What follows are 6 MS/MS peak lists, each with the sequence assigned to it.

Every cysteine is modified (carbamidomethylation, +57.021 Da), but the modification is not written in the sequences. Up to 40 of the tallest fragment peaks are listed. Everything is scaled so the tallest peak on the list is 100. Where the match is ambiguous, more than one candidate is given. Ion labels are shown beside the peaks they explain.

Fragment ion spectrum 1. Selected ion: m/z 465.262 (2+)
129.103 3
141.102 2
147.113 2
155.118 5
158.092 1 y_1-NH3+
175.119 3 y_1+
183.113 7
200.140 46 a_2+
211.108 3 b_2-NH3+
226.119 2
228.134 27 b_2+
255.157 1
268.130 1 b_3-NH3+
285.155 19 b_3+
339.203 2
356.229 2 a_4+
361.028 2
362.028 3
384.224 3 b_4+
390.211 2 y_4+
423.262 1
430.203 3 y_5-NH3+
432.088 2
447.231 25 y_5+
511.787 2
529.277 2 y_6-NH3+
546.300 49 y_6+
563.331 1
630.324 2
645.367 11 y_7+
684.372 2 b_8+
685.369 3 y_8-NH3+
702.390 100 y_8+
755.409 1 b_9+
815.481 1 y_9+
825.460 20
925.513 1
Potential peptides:
  NLGVVGSGAR, confident
Modifications: none; Order not shown by the fragments: S7-G8

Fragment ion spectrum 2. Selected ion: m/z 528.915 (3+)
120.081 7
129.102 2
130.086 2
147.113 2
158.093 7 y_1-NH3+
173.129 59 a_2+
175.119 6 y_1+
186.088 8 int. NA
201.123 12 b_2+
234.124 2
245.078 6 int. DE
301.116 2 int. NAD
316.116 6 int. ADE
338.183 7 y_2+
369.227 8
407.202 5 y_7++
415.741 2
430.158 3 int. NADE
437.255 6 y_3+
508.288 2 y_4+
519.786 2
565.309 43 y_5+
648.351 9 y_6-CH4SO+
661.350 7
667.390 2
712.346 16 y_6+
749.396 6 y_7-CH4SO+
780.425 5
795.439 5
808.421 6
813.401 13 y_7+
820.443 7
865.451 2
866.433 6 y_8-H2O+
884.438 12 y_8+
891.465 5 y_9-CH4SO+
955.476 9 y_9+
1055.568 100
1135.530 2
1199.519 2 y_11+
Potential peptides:
  SINADEAATM(ox)GAVYR, confident
Modifications: oxidation on M10; Order not shown by the fragments: S1-I2, N3-A4, D5-E6

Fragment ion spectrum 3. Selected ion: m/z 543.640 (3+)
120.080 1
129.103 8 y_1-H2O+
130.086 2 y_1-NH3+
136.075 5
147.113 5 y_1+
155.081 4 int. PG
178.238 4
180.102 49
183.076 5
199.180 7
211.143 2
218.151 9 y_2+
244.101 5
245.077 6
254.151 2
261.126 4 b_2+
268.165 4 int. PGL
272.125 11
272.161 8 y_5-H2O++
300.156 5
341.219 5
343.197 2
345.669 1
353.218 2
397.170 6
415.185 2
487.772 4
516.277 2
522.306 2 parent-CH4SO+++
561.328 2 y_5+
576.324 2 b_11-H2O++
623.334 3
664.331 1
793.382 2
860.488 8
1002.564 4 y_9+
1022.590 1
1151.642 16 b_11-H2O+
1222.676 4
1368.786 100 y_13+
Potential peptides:
  LM(ox)PGLVGLRDTLEAK, fairly confident
Modifications: oxidation on M2; Order not shown by the fragments: L1-M2, P3-V6, G7-D10, T11-E13

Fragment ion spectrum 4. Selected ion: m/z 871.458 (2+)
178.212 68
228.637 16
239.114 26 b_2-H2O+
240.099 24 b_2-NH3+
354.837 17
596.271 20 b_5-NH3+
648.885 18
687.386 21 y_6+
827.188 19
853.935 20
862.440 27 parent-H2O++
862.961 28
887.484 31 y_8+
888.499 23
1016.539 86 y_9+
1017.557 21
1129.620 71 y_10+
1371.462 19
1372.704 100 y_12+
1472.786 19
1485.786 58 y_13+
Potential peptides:
  QQINELESIINEGVR, fairly confident
Modifications: none; Order not shown by the fragments: N4-E5, S8-I9, I10-R15

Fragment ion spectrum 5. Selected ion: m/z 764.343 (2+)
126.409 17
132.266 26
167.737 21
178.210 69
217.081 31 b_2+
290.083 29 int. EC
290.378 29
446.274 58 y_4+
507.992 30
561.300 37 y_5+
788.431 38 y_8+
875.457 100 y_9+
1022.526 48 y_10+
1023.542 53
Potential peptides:
  SEECFSGGLDGTIR, fairly confident
Modifications: only the fixed ones; Order not shown by the fragments: S1-E2, E3-C4, G7-L9, G11-R14

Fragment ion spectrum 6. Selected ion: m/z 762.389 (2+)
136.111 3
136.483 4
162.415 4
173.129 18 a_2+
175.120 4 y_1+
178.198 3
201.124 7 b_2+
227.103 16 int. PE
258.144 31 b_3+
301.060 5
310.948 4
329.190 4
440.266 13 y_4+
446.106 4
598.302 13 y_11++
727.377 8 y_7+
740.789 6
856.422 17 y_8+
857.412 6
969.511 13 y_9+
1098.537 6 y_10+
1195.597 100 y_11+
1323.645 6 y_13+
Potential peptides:
  SIGAPEIEGTEPAPR, confident
Modifications: none; Order not shown by the fragments: S1-I2, G9-E11, P12-P14

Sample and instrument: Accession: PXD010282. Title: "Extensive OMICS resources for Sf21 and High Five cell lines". Species listed for the study: Spodoptera frugiperda and Trichoplusia ni. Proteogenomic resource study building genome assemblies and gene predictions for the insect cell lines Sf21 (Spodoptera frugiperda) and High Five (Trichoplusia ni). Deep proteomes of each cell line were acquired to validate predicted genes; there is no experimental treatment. Cleavage enzyme: trypsin. Peaks come from MaxQuant's processed lists, in which most multiply charged fragments are given as 1+.